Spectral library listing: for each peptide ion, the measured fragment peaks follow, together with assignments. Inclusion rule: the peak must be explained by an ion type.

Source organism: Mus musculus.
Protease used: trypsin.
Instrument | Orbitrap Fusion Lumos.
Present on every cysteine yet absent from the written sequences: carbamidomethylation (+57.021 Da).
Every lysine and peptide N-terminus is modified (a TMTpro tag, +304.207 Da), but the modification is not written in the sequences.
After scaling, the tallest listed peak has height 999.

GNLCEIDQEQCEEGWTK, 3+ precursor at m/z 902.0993
159.09	186	immonium W
244.09	112	internal DQ
258.11	100	internal QE
272.07	115	internal CE-H2O
290.08	191	internal CE
305.21	403	cleaved tag
362.23	145	b(1)
373.13	80	internal DQE
419.12	136	internal CEE
451.32	968	y(1)
476.28	398	b(2)
552.37	782	y(2)
561.37	174	a(3)
589.36	498	b(3)
721.40	93	a(4)
738.45	114	y(3)
749.39	279	b(4)
795.47	382	y(4)
850.44	161	a(5)
878.43	999	b(5)
924.51	95	y(5)
963.52	113	a(6)
991.52	378	b(6)
1106.54	442	b(7)
1234.61	222	b(8)
1363.64	102	b(9)
Assignment confidence: confident, 99%

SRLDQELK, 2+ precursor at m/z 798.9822
305.21	121	cleaved tag
392.25	54	b(1)
451.32	89	y(1)
531.32	78	b(2)-NH3
548.35	140	b(2)
564.40	42	y(2)
633.44	62	a(3)
644.40	45	b(3)-NH3
661.43	74	b(3)
693.45	48	y(3)
758.45	35	b(4)-H2O
759.43	258	b(4)-NH3
776.46	999	b(4)
789.98	45	prec-H2O^2
790.47	106	prec-NH3^2
804.48	29	y(4)-NH3
821.50	103	y(4)
887.49	82	b(5)-NH3
904.52	54	b(5)
1005.56	178	a(6)
1016.53	145	b(6)-NH3
1033.56	274	b(6)
1118.64	117	a(7)
1129.61	60	b(7)-NH3
1146.64	99	b(7)
Assignment confidence: confident, 99%